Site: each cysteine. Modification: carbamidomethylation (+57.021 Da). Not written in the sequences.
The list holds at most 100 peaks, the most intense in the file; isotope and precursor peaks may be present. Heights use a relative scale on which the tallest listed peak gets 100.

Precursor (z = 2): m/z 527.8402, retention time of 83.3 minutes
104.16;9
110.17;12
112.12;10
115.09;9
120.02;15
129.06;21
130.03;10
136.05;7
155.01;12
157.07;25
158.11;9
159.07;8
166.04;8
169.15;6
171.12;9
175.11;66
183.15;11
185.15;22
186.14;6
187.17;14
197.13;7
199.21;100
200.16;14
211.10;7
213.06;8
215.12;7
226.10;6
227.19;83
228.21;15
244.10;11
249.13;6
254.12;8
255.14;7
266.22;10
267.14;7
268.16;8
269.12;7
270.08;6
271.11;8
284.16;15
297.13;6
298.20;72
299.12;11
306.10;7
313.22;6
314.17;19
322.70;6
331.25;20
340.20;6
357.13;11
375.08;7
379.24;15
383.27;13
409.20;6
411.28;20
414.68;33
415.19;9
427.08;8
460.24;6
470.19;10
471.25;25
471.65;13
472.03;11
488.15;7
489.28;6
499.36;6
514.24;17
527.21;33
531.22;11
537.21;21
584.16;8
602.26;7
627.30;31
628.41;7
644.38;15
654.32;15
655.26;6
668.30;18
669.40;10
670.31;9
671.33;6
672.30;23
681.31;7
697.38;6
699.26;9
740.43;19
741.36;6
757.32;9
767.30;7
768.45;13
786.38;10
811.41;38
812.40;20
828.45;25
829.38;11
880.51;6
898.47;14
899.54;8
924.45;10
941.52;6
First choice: LLALLAERR
How sure: very high
Modifications: none; Elemental formula: C47H87N15O12; Calculated mass: 1053.6659 Da; Mass error: -0.0 ppm; Organism: Escherichia coli; Precursor neutral mass: 1053.666 Da; Order not shown by the fragments: none
Ion assignments: 157.07 (y1-H2O), 175.11 (y1), 199.21 (a2), 227.19 (b2), 266.22 (y4(2+)), 298.20 (b3), 313.22 (y2-H2O), 322.70 (y5(2+)), 331.25 (y2), 379.24 (y6(2+)), 411.28 (b4), 414.68 (y7(2+)), 460.24 (y3), 471.25 (y8(2+)), 514.24 (y4-NH3), 531.22 (y4), 644.38 (y5), 740.43 (y6-NH3), 741.36 (y6-NH3 M+1), 757.32 (y6), 828.45 (y7), 829.38 (y7 M+1), 880.51 (b8), 941.52 (y8)

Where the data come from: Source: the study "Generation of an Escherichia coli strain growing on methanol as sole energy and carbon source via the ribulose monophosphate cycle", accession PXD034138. Organism: Escherichia coli. Experimental condition: material: cells. The digesting enzyme was trypsin. Instrument: Orbitrap Fusion Lumos. Low-resolution MS/MS; allow 0.5 m/z on fragment masses.